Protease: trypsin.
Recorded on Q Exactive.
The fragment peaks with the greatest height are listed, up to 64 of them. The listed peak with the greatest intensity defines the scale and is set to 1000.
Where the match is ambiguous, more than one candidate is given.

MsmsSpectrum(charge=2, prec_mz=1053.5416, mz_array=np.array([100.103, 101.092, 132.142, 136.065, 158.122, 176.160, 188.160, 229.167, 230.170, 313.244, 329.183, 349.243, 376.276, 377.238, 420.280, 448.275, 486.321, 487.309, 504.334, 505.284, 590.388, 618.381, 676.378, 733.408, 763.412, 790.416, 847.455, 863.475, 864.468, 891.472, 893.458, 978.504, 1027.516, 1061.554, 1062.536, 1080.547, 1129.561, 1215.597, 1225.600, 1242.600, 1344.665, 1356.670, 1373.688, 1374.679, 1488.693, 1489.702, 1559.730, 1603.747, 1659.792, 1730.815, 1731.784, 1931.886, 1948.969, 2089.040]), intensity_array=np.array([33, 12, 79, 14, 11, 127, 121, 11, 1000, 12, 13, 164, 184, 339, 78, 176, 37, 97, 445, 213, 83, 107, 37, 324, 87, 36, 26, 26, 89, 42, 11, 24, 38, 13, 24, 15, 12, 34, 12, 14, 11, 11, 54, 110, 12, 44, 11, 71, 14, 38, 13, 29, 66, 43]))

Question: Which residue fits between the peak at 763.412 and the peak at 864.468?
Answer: That is a gap of 101.056, so it matches threonine (T) (residue mass 101.048).

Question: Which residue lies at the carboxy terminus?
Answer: The residue is lysine (K).

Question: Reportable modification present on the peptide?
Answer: Yes. Modification(s): a TMT 6/10/11-plex tag on the N-terminus and a TMT 6/10/11-plex tag on K16.

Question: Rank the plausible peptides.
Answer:
1. [TMT6plex]-FAGIDGTSTYTSGDQK[TMT6plex] 99%

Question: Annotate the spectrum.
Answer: 376.28 y1; 504.33 y2; 676.38 y4; 763.41 y5; 864.47 y6; 1027.52 y7; 1215.60 y9; 1373.69 y11; 1488.69 y12; 377.24 b1; 448.28 b2; 618.38 b4; 733.41 b5; 790.42 b6; 891.47 b7; 978.50 b8; 1242.60 b10; 1730.82 b15; 486.32 y2-H2O; 487.31 y2-NH3; 1356.67 y11-NH3; 1061.55 b9-H2O; 349.24 a1; 420.28 a2; 590.39 a4; 863.48 a7; 230.17 intact tag

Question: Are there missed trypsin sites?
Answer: No, none.

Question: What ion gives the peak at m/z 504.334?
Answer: The peak at m/z 504.334 comes from y2, that is, the last 2 residues (QK), charge 1+.

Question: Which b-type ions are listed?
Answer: b1, b2, b4, b5, b6, b7, b8, b10 and b15.